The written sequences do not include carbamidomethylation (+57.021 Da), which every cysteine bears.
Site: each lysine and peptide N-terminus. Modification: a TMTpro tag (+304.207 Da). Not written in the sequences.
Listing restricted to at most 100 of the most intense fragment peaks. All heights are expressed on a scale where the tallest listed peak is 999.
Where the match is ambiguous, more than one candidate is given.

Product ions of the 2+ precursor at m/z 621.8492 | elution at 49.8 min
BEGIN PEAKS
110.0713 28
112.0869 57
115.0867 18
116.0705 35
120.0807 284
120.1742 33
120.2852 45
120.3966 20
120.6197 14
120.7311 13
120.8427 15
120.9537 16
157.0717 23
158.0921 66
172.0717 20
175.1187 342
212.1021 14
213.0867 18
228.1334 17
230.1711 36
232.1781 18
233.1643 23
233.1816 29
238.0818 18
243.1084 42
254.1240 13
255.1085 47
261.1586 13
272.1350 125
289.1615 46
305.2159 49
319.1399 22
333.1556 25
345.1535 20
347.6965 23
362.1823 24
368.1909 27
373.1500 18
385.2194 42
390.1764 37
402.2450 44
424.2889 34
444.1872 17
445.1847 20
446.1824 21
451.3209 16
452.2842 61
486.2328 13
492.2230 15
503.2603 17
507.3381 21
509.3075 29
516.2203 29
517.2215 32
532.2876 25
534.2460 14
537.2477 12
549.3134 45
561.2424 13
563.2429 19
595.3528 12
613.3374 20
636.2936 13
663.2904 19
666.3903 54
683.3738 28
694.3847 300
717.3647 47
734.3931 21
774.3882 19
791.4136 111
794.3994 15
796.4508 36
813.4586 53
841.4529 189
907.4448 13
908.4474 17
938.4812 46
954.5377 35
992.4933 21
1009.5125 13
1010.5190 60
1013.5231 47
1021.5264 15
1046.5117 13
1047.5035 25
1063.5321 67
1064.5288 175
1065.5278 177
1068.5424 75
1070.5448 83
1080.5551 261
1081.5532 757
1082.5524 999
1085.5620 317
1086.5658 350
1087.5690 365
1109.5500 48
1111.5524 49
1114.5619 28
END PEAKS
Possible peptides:
  FGNAFLNR | 0.99
Formula: C51[13C]7H88N14[15N]2O14
Calculated mass: 1241.6841 Da
Explained intensity: 30%
Order not fixed by the main ion series: N3-A4
Fragment ions:
y1 +R 175.1187
y2 +N 289.1615
y3 +L 402.2450
y4 +F 549.3134
y6 +NA 734.3931
y7 +G 791.4136
b1 +F 452.2842
b2 +G 509.3075
b4 +NA 694.3847
b5 +F 841.4529
b6 +L 954.5377
y1-NH3 158.0921
y2-NH3 272.1350
y3-NH3 385.2194
y4-NH3 532.2876
y6-NH3 717.3647
y7-NH3 774.3882
a1 424.2889
a3 595.3528
a4 666.3903
a5 813.4586
precursor-NH3 2+ 613.3374
internal GNA 243.1084
internal NAF 333.1556
internal GNAF 390.1764
immonium R-NH3 112.0869
immonium F 120.0807
intact tag 305.2159

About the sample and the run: Species: Homo sapiens. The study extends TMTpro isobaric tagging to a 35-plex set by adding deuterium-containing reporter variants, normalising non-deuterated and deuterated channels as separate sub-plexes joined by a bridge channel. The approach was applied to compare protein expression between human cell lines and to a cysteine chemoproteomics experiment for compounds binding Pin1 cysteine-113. Sample conditions: material: cells. Protease: trypsin. Tandem mass spectra were obtained by HCD.